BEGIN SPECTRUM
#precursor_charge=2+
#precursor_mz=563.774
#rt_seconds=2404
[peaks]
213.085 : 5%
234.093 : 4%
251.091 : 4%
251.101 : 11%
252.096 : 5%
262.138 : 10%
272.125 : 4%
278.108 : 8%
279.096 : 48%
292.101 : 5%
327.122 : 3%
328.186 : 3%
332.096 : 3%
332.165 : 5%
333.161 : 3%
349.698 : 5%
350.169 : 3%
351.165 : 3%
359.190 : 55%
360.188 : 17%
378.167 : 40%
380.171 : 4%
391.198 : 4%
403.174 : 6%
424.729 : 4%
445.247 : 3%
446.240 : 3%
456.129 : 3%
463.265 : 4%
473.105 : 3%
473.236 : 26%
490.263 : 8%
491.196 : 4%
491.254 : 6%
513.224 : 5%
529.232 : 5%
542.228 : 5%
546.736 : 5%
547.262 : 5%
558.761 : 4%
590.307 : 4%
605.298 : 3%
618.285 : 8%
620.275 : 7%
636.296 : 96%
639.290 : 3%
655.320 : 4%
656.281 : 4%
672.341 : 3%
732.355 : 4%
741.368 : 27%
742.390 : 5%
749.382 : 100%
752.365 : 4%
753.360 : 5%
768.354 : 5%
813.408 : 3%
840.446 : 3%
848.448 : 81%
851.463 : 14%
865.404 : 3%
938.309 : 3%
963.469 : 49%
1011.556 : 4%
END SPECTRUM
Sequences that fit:
  YDVLYNPDK	high, 99%
Mods: none
Elemental formula: C52H75N11O17
Calculated mass: 1125.5342 Da
Matched intensity: 72%
Protein match: Alpha-ketoglutarate decarboxylase (SAMN05444388_101693, A0A1M5H4P3)
Position in protein: 160-168
Species: Flavobacterium johnsoniae
Measured neutral mass: 1125.533 Da
Residues the ladder does not order: D8-K9
Explained peaks: y2 = 262.138; y3 = 359.190; y4 = 473.236; y5 = 636.296; y6 = 749.382; y7 = 848.448; y7^2+ = 424.729; y8 = 963.469; b2 = 279.096; b3 = 378.167; b4 = 491.254; b6 = 768.354; b7 = 865.404; y5-18 = 618.285; y6-17 = 732.355; a2 = 251.101; a3 = 350.169; PD internal = 213.085; DVL internal = 328.186; LYN internal = 391.198; VLYN internal = 490.263

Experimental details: In terms of species, the sample is from Flavobacterium johnsoniae. Sample conditions: medium: CYE medium. The enzyme used for digestion was trypsin. Measured on timsTOF Pro.